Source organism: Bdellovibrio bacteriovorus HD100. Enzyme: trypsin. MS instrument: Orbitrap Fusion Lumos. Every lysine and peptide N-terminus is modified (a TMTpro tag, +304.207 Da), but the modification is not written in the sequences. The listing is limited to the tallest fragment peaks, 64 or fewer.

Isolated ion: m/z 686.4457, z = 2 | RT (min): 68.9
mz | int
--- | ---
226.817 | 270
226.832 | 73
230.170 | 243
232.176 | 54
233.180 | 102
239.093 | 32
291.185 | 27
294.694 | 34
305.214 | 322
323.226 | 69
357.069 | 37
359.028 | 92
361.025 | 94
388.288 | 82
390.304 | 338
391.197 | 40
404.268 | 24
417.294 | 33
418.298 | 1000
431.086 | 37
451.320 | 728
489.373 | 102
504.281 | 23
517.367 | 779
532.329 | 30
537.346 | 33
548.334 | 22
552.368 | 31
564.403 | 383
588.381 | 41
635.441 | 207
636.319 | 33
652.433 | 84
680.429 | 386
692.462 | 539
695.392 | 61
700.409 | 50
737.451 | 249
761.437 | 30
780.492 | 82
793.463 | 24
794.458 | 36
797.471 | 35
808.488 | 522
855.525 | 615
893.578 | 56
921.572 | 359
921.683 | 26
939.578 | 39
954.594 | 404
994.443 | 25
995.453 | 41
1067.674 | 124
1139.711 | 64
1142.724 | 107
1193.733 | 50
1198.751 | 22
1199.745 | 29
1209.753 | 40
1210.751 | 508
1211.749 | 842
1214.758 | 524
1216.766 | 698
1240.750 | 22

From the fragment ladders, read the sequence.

The precursor appears at m/z 686.4457 with charge 2+; its neutral mass is 1370.877 Da.

y series | from C-terminus | start H2O + H+ (19.018):
y1 451.320: +432.302 = K(+304.21)
y2 564.403: +113.083 = L/I
y3 635.441: +71.038 = A
y4 692.462: +57.021 = G
y5 855.525: +163.063 = Y
y6 954.594: +99.069 = V
Whole peptide (MH+) minus the last y ion: 417.29 = L/I with the terminal +304.21

b ions, from the N-terminus, starting at a proton (1.007):
b1 418.298: +417.291 = L/I with the terminal +304.21
b2 517.367: +99.069 = V
b3 680.429: +163.062 = Y
b4 737.451: +57.022 = G
b5 808.488: +71.037 = A
b6 921.572: +113.084 = L/I
The gap from the last b ion to the whole peptide (MH+, less water) is 432.30, which corresponds to K(+304.21)

The matched peptide is LVYGAIK, calculated mass 1370.878 Da. These steps cannot tell L from I.

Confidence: 0.99
Identified fragments: intact tag = 305.214, a1 = 390.304, internal-VYGA = 391.197, b1 = 418.298, y1 = 451.320, a2 = 489.373, b2 = 517.367, y2 = 564.403, y3 = 635.441, a3 = 652.433, b3 = 680.429, y4 = 692.462, b4 = 737.451, a5 = 780.492, b5 = 808.488, y5 = 855.525, a6 = 893.578, b6 = 921.572, y6 = 954.594